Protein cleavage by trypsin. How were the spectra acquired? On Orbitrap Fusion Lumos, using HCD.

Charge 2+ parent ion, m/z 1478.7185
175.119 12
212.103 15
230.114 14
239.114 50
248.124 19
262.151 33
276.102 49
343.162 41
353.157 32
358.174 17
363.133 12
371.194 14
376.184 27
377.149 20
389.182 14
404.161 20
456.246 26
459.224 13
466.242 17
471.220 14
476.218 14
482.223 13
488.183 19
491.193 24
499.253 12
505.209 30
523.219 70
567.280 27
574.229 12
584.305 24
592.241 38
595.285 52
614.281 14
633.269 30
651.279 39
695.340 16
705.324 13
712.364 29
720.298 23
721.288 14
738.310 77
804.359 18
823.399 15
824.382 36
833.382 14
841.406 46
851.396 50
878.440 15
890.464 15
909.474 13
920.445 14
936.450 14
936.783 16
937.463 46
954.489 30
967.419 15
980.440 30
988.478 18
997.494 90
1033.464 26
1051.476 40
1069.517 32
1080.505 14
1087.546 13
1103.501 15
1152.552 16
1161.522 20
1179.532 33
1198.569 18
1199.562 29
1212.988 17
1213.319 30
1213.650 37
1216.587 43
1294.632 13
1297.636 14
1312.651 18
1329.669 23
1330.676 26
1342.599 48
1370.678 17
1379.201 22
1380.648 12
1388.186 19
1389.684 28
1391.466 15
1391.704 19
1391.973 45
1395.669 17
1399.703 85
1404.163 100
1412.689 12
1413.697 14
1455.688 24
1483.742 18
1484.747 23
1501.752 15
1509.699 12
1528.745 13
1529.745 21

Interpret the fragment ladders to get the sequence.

A precursor at m/z 1478.7185 with charge 2+ means a neutral mass of 2955.422 Da.

y series from the C-terminal end, starting value H2O + H+ (19.018):
y2 248.124: +229.106 = perhaps Q + T (order unknown)
y3 376.184: +128.060 = Q
y4 523.219: +147.035 = M(+15.99)
y5 651.279: +128.060 = Q
y6 738.310: +87.031 = S
y7 851.396: +113.086 = L/I
y8 980.440: +129.044 = E
y9 1051.476: +71.036 = A
y10 1179.532: +128.056 = Q
y11 1342.599: +163.067 = Y
y12 1455.688: +113.089 = L/I
Between the last y ion and the whole peptide (MH+): 1500.74 = unidentified residues

Reading the b ions from the N-terminus, with a proton (1.007) as the start:
b? 343.162: +342.155 = unidentified residues
b? 456.246: +113.084 = L/I
b? 584.305: +128.059 = Q
b? 712.364: +128.059 = Q
b? 841.406: +129.042 = E
b? 954.489: +113.083 = L/I
b? 1069.517: +115.028 = D
b? 1216.587: +147.070 = F
b? 1329.669: +113.082 = L/I
b? 1501.752: +172.083 = perhaps A + T (order unknown)

That gives <gap 342.155>LQQELDFL<gap 172.083>LYQAELSQM[Oxidation]Q<gap 229.106>; these steps do not settle the rest. Leu and Ile weigh the same, so both are written L.

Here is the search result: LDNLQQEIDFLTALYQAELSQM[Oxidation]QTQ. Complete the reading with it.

LDN weighs 342.154, for the gap of 342.155.
TA weighs 172.085, for the gap of 172.083.
TQ weighs 229.106, for the gap of 229.106.
Total: 2955.417 Da calculated, 2955.422 Da from the precursor.

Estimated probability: 0.99
Assignments:
y2-18	230.114
y2	248.124
int QM[Oxidation]	276.102
b3	343.162
y3-18	358.174
int SQM[Oxidation]	363.133
int QEI	371.194
y3	376.184
int M[Oxidation]QT	377.149
int QM[Oxidation]Q	404.161
b4	456.246
y4-64	459.224
int DNLQ	471.220
int LSQM[Oxidation]	476.218
int SQM[Oxidation]Q	491.193
int LQQE	499.253
y4-18	505.209
y4	523.219
b5-17	567.280
b5	584.305
y5-18	633.269
y5	651.279
b6-17	695.340
b6	712.364
y6-18	720.298
y6-17	721.288
y6	738.310
b7-18	823.399
b7-17	824.382
y7-18	833.382
b7	841.406
y7	851.396
b8-17	937.463
b8	954.489
y8	980.440
y9-18	1033.464
y9	1051.476
b9	1069.517
y10-18	1161.522
y10	1179.532
b10-18	1198.569
b10-17	1199.562
b10	1216.587
b11-17	1312.651
b11	1329.669
b11 iso1	1330.676
y11	1342.599
b12-17	1413.697
y12	1455.688
b13-18	1483.742
b13-18 iso1	1484.747
b13	1501.752
y13-17	1509.699